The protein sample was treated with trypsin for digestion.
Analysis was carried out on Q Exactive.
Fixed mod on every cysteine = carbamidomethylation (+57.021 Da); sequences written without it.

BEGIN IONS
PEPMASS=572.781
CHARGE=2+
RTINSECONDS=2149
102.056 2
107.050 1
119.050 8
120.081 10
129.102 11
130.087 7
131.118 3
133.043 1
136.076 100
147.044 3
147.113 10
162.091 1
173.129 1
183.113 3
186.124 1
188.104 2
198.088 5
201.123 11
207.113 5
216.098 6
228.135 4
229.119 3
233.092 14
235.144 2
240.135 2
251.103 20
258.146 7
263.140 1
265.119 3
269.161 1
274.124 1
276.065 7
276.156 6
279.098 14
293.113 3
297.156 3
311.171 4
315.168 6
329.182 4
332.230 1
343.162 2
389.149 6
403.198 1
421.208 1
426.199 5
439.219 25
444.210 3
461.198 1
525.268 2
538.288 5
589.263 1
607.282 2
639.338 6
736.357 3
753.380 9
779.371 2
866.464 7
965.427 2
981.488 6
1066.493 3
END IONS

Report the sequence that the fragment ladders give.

The precursor is at m/z 572.781, its charge is 2+, and its neutral mass is 1143.547 Da.

In the y series, reading runs from the C-terminus and begins at water plus a proton (19.018):
y1 147.113: +128.095 = K
y2 276.156: +129.043 = E
y3 439.219: +163.063 = Y
y4 538.288: +99.069 = V
y5 639.338: +101.050 = T
y6 753.380: +114.042 = N
y7 866.464: +113.084 = L/I
y8 981.488: +115.024 = D
Going from the last y ion to the whole peptide (MH+): 163.07 = Y

The peptide assignment is YDINTVYEK, for which the calculated mass is 1143.545 Da. These steps cannot tell L from I.

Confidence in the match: very high, 99%
Assigned peaks: 136.076 = imm(Y), 439.219 = y3, 251.103 = a2, 279.098 = b2, 129.102 = y1-H2O, 201.123 = internal TV, 147.113 = y1, 753.380 = y6, 258.146 = y2-H2O, 866.464 = y7, 130.087 = y1-NH3, 276.156 = y2, 216.098 = internal NT, 981.488 = y8, 639.338 = y5, 315.168 = internal NTV, 538.288 = y4, 198.088 = internal NT-H2O, 329.182 = internal INT, 311.171 = y5-H2O 2+, 228.135 = internal IN, 297.156 = internal NTV-H2O, 229.119 = internal DI, 736.357 = y6-NH3, 444.210 = internal DINT, 293.113 = internal YE, 183.113 = internal TV-H2O, 265.119 = internal YE-CO, 102.056 = imm(E), 235.144 = internal VY-CO, 343.162 = internal DIN, 188.104 = internal NT-CO, 589.263 = b5-H2O, 263.140 = internal VY, 173.129 = internal TV-CO, 421.208 = y3-H2O
Looks chimeric with: LCDLFTGETACDGKK, charge 3, m/z 572.27; its peaks: 274.124 = b2, 332.230 = y3, 389.149 = b3, 779.371 = y7, 1066.493 = y10